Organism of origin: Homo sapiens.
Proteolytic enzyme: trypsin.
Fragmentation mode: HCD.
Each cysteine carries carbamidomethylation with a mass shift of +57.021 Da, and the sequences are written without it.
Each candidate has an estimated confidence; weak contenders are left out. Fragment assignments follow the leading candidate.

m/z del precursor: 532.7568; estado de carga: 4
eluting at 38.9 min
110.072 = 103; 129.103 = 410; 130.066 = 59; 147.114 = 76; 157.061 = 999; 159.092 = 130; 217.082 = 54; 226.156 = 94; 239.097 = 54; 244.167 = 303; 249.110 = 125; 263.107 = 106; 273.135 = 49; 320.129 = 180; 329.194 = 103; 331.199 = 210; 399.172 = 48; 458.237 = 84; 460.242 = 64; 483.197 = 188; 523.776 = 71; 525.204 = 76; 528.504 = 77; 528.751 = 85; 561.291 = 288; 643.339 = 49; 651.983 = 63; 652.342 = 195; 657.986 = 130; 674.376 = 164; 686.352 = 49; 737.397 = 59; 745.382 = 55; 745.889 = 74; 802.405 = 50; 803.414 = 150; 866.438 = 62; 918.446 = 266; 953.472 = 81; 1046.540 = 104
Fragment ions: 147.114 [y(1) +K] | 244.167 [y(2) +P] | 331.199 [y(3) +S] | 460.242 [y(4) +E] | 561.291 [y(5) +T] | 674.376 [y(6) +L] | 803.414 [y(7) +E] | 918.446 [y(8) +D] | 1046.540 [y(9) +K] | 523.776 [y(9)^2] | 652.342 [y(12)^2 +GTV] | 745.382 [y(13)^2 +W] | 802.405 [y(14)^2 +N] | 657.986 [y(18)^3] | 157.061 [b(2) +[Acetyl]-GG] | 525.204 [b(6)] | 263.107 [b(6)^2] | 320.129 [b(7)^2 +N] | 129.103 [y(1)-18] | 226.156 [y(2)-18] | 643.339 [y(12)-18^2] | 483.197 [b(10)-18^2] | 528.504 [p-17^4] | 217.082 [internal-ES] | 110.072 [immonium H] | 159.092 [immonium W] | 528.751 [p-17^4 iso1] | 745.889 [y(13)^2 iso1]
Candidate: [Acetyl]-GGSGSHNWGTVKDELTESPK (0.99)
Modified residues: acetylation on the N-terminus; Elemental formula: C90H138N26O34; Share of listed intensity explained: 85%; Protein's organism: Homo sapiens; Observed mass: 2126.998 Da; Order not shown by the fragments: G1-G2, S3-H6, G9-V11